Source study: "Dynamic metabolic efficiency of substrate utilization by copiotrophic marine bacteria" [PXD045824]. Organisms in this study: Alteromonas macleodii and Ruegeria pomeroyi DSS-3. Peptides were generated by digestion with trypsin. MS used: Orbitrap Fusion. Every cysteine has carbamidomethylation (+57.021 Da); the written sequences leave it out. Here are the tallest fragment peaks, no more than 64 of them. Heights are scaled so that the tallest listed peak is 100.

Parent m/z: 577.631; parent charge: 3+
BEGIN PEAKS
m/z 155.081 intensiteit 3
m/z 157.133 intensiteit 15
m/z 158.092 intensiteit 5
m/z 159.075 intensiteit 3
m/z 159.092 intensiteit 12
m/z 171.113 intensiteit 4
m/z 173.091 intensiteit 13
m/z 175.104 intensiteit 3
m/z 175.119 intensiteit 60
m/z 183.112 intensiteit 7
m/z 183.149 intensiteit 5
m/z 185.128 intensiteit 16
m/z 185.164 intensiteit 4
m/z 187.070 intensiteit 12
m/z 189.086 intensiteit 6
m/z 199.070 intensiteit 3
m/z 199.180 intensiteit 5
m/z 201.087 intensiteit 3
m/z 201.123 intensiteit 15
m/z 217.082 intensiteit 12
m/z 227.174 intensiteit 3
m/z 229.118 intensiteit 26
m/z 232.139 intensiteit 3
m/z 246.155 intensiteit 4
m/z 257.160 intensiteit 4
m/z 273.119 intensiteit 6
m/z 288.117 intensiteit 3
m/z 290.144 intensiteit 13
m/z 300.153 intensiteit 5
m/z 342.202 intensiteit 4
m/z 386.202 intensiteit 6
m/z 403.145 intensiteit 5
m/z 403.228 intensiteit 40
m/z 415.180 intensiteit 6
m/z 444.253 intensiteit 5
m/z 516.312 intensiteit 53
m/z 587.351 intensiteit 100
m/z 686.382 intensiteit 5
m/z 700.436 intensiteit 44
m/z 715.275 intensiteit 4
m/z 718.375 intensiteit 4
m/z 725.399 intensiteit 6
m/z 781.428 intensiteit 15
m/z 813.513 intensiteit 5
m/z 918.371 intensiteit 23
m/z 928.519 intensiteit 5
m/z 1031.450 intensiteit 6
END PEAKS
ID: LDADTSEADLLALIDR
Est. probability: 99%
Modifications: none
Elemental formula: C73H123N19O29
Calculated mass: 1729.8734 Da
Share of listed intensity explained: 85%
Protein match: Bifunctional protein FolD 1/3 (folD1, Q5LNV2)
Residues: 70-85
Species: Ruegeria pomeroyi
Neutral mass: 1729.871 Da
Order not fixed by the main ion series: L1-D2, T5-D9
Assigned peaks: 175.12 (y1); 290.14 (y2); 403.23 (y3); 516.31 (y4); 587.35 (y5); 700.44 (y6); 813.51 (y7); 229.12 (b2); 300.15 (b3); 415.18 (b4); 918.37 (b9); 1031.45 (b10); 158.09 (y1-NH3); 273.12 (y2-NH3); 386.20 (y3-NH3); 342.20 (y6-NH3 2+); 201.12 (a2); 157.13 (int(LA-CO)); 159.08 (int(DA-CO)); 173.09 (int(EA-CO)); 185.13 (int(LA)); 187.07 (int(DA)); 189.09 (int(TS)); 199.07 (int(DT-H2O)); 199.18 (int(LL-CO)); 201.09 (int(EA)); 217.08 (int(DT)); 227.17 (int(LL)); 288.12 (int(ADT)); 403.15 (int(DADT))